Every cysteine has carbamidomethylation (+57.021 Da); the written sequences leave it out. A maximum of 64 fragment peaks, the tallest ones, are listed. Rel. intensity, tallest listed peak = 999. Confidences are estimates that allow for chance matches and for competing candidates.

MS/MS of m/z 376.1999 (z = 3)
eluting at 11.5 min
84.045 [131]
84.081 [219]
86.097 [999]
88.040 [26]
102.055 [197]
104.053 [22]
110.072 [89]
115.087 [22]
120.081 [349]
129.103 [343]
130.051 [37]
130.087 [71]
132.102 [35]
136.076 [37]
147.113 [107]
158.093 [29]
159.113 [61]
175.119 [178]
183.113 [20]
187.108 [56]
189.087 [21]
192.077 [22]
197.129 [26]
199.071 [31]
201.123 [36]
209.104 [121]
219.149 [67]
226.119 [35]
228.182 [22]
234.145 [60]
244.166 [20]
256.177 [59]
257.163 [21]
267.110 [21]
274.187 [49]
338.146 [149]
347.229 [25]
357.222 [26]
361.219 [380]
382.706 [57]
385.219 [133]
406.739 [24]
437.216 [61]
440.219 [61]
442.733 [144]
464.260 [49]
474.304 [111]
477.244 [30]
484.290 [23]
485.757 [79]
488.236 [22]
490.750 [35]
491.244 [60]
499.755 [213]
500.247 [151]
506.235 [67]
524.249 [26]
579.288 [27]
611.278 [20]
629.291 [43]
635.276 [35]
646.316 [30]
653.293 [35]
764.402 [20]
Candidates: {"AHEVSEISVR": "almost certain"}
Modifications: none; Monoisotopic mass: 1125.5778 Da; Mass error: +0.0 ppm; Share of listed intensity explained: 51%; Protein match: Glycophorin-A (GYPA, P02724); Protein positions: 59-68; Species: Homo sapiens; Measured neutral mass: 1125.578 Da
Annotated peaks:
84.045,immonium E-H2O
86.097,immonium L/I
102.055,immonium E
110.072,immonium H
158.093,y1-NH3
159.113,internal VS-CO
175.119,y1
183.113,internal IS-H2O
187.108,internal VS
201.123,internal IS
209.104,b2
256.177,y2-H2O
257.163,y2-NH3
267.110,internal HE
274.187,y2
338.146,b3
361.219,y3
437.216,b4
474.304,y4
506.235,b5-H2O
524.249,b5
635.276,b6-H2O
653.293,b6

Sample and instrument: The sample material stems from Homo sapiens. Sample conditions: material: dermis (de-epithelialized skin); extract: 0.5 M sodium chloride (loosely bound ECM fraction). The protein sample was treated with trypsin for digestion. For these measurements the instrument was Q Exactive.